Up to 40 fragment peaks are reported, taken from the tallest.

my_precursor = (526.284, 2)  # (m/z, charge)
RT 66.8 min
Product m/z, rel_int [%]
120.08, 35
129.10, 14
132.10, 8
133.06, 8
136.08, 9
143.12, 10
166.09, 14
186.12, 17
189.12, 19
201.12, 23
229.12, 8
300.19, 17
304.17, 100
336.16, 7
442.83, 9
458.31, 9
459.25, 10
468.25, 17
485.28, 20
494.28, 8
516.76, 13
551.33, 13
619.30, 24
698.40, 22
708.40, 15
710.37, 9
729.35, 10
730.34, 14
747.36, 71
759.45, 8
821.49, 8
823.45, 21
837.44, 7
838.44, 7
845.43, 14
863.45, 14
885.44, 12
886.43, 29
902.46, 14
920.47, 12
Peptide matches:
1. EVIRAFM(ox)GL [99%]
Mods: oxidation on M7; Calculated mass: 1050.5532 Da; Bonds covered: 5 of 8; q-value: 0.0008; Protein: Sodium-coupled neutral amino acid transporter 4 (SLC38A4, Q969I6); Protein positions: 179-187; Order not shown by the fragments: E1-V2, R4-F6
Fragment annotation:
ion	m/z
y1	132.10
y2	189.12
y3	336.16
y6	710.37
y7	823.45
b2	229.12
b7	863.45
b8	920.47
y7-CH4SO	759.45
b5-H2O	551.33
b6-H2O	698.40
b7-H2O	845.43
b8-H2O	902.46
a2	201.12
precursor-CH4SO++	494.28
imm F	120.08

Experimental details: This one is from Homo sapiens. Sample conditions: extract: HLA-I bound peptides (immunoprecipitation). Protease treatment was omitted before the peptides were measured. Fragment spectra were generated by HCD and measured on Orbitrap Fusion Lumos.